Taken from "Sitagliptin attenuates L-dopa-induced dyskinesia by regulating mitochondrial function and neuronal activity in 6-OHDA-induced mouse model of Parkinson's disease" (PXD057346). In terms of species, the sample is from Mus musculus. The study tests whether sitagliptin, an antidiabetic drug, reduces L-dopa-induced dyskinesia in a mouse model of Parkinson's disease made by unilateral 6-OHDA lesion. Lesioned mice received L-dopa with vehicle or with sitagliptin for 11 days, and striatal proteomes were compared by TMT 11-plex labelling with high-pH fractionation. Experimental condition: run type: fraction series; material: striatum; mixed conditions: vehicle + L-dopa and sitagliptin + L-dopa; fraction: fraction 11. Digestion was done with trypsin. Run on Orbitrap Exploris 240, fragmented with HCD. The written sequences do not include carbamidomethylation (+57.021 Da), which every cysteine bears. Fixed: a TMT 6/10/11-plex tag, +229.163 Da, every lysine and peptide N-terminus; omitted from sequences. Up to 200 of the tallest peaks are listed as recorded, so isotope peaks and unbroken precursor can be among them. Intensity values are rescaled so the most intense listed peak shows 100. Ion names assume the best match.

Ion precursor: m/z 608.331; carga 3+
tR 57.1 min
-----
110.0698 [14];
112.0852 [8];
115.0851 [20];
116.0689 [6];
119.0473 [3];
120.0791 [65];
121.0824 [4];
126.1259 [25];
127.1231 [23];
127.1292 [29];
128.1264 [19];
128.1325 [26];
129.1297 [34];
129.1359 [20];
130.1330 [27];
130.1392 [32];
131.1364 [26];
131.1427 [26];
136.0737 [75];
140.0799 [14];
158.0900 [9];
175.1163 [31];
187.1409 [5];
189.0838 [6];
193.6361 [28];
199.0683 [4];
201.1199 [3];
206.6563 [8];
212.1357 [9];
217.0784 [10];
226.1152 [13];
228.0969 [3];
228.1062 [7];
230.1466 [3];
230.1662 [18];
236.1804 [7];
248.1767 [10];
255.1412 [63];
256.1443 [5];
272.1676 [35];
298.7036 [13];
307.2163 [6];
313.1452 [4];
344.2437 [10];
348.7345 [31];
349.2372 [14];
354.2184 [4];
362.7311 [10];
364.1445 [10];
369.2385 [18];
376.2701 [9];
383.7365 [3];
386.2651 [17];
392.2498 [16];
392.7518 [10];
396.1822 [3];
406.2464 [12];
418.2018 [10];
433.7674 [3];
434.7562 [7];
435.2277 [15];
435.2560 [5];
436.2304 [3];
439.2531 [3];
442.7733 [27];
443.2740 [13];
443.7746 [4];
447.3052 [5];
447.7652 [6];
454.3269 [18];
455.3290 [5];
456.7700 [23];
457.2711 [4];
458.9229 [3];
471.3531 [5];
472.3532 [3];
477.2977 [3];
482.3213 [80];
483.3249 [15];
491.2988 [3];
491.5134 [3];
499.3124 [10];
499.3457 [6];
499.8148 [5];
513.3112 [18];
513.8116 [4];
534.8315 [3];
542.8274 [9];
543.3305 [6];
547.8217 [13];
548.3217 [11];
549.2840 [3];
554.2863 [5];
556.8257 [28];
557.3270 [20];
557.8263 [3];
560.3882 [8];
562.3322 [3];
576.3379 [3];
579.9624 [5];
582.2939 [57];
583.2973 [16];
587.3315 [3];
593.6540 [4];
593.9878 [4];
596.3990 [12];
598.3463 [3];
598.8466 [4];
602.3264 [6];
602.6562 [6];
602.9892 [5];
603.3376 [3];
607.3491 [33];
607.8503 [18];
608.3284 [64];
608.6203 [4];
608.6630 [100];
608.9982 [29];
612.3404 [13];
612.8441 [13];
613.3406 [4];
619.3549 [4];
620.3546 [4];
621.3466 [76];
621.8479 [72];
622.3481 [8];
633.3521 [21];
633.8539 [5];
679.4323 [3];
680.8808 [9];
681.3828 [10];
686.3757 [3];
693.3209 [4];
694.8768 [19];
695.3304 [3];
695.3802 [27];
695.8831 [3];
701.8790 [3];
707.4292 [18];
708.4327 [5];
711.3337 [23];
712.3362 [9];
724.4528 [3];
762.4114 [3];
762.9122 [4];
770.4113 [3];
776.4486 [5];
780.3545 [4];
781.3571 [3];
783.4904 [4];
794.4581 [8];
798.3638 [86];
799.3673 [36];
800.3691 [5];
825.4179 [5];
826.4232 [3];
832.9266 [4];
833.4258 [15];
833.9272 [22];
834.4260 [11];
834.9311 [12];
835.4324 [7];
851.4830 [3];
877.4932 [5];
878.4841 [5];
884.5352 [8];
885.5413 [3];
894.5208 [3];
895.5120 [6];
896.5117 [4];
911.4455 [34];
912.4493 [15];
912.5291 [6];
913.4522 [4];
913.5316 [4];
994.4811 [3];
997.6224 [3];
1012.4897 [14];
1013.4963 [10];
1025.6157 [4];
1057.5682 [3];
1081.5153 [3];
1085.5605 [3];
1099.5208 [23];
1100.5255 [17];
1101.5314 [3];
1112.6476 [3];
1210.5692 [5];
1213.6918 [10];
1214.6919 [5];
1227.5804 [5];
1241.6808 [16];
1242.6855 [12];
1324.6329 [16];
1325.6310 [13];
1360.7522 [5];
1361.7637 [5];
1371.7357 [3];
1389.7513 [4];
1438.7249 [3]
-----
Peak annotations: 112.09 is immonium R-NH3, 120.08 is immonium F, 121.08 is immonium F 13C, 126.13 is tag reporter, 127.12 is tag reporter, 127.13 is tag reporter, 128.13 is tag reporter, 128.13 is tag reporter, 129.13 is tag reporter, 129.14 is tag reporter, 130.13 is tag reporter, 130.14 is tag reporter, 131.14 is tag reporter, 131.14 is tag reporter, 136.07 is immonium Y, 158.09 is y1-NH3, 175.12 is y1, 189.08 is int(ST), 193.64 is b1 2+, 199.07 is int(SE-H2O), 201.12 is int(LS), 217.08 is int(SE), 226.12 is int(PQ), 230.17 is tag ion, 255.14 is y2-NH3, 256.14 is y2-NH3 13C, 272.17 is y2, 298.70 is b3 2+, 313.15 is int(PQS), 354.22 is b4-NH3 2+, 362.73 is b4 2+, 364.14 is int(SEF), 386.27 is b1, 406.25 is b5 2+, 418.20 is y3-NH3, 435.23 is y3, 436.23 is y3 13C, 447.77 is b6-H2O 2+, 456.77 is b6 2+, 457.27 is b6 2+ 13C, 471.35 is a2, 472.35 is a2 13C, 482.32 is b2-NH3, 483.32 is b2-NH3 13C, 499.35 is b2, 513.31 is b7 2+, 513.81 is b7 2+ 13C, 547.82 is b8-H2O 2+, 548.32 is b8-H2O 2+ 13C, 556.83 is b8 2+, 557.33 is b8 2+ 13C, 557.83 is b8 2+ 13C2, 582.29 is y4, 583.30 is y4 13C, 596.40 is b3, 602.33 is p-H2O 3+, 602.66 is p-H2O 3+ 13C, 602.99 is p-H2O 3+ 13C2, 608.33 is p 3+, 608.66 is p 3+ 13C, 609.00 is p 3+ 13C2, 612.34 is b9-H2O 2+, 612.84 is b9-H2O 2+ 13C, 613.34 is b9-H2O 2+ 13C2, 621.35 is b9 2+, 621.85 is b9 2+ 13C, 622.35 is b9 2+ 13C2, 693.32 is y5-H2O, 694.88 is b10 2+, 695.38 is b10 2+ 13C, 695.88 is b10 2+ 13C2, 707.43 is b4-NH3, 708.43 is b4-NH3 13C, 711.33 is y5, 712.34 is y5 13C, 724.45 is b4, 780.35 is y6-H2O, 781.36 is y6-H2O 13C, 794.46 is b5-NH3, 798.36 is y6, 799.37 is y6 13C, 800.37 is y6 13C2, 884.54 is a6, 885.54 is a6 13C, 894.52 is b6-H2O, 895.51 is b6-NH3, 896.51 is b6-NH3 13C, 911.45 is y7, 912.45 is y7 13C, 912.53 is b6, 913.45 is y7 13C2, 913.53 is b6 13C, 994.48 is y8-H2O, 997.62 is a7, 1012.49 is y8, 1013.50 is y8 13C, 1025.62 is b7, 1081.52 is y9-H2O, 1099.52 is y9, 1100.53 is y9 13C, 1101.53 is y9 13C2, 1112.65 is b8, 1213.69 is a9, 1214.69 is a9 13C, 1227.58 is y10, 1241.68 is b9, 1242.69 is b9 13C, 1324.63 is y11, 1325.63 is y11 13C, 1371.74 is b10-NH3
Ranking:
1. RIPQSTLSEFYPR [99%]
Mods: only the fixed ones; Calculated monoisotopic mass: 1821.9940 Da; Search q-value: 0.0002; Protein: V-type proton ATPase subunit B, brain isoform (Atp6v1b2, P62814); Location: 494-506; Organism: Mus musculus